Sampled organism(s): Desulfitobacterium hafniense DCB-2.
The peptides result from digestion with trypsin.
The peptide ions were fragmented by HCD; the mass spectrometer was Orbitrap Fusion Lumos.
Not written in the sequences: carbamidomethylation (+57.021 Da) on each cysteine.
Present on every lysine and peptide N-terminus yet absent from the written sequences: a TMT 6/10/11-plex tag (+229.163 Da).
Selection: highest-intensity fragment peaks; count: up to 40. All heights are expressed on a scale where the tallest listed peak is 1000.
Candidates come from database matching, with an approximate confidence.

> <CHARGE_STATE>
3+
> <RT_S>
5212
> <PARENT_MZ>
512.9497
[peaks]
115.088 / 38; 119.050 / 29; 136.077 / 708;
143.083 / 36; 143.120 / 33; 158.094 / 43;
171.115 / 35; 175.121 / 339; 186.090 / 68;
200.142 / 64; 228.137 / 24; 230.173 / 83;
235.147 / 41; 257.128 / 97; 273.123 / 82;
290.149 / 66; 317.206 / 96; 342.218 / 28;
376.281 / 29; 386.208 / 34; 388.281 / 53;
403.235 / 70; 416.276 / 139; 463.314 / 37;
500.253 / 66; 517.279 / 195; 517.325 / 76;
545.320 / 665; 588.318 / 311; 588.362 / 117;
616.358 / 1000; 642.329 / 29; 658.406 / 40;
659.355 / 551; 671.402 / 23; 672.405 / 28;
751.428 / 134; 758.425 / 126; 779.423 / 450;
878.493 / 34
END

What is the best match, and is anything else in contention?
- SVEAYVAANIDR: high

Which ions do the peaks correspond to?
175.121 = y1 | 290.149 = y2 | 403.235 = y3 | 517.279 = y4 | 588.318 = y5 | 659.355 = y6 | 758.425 = y7 | 317.206 = b1 | 416.276 = b2 | 545.320 = b3 | 616.358 = b4 | 779.423 = b5 | 878.493 = b6 | 158.094 = y1-NH3 | 273.123 = y2-NH3 | 386.208 = y3-NH3 | 500.253 = y4-NH3 | 642.329 = y6-NH3 | 388.281 = a2 | 517.325 = a3 | 588.362 = a4 | 751.428 = a5 | 115.088 = internal AA-CO | 143.083 = internal AA | 143.120 = internal VA-CO | 171.115 = internal VA | 186.090 = internal AN | 200.142 = internal NI-CO | 228.137 = internal NI | 257.128 = internal AAN | 136.077 = immonium Y | 230.173 = intact tag

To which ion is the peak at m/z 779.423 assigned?
At m/z 779.423: b5, corresponding to the first 5 residues (SVEAY), charge 1+.

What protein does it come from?
Prepilin-type N-terminal cleavage/methylation domain-containing protein (Dhaf_3556, B8FQB3), residues 51 to 62.

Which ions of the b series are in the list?
b1, b2, b3, b4, b5 and b6.

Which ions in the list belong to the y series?
y1, y2, y3, y4, y5, y6 and y7.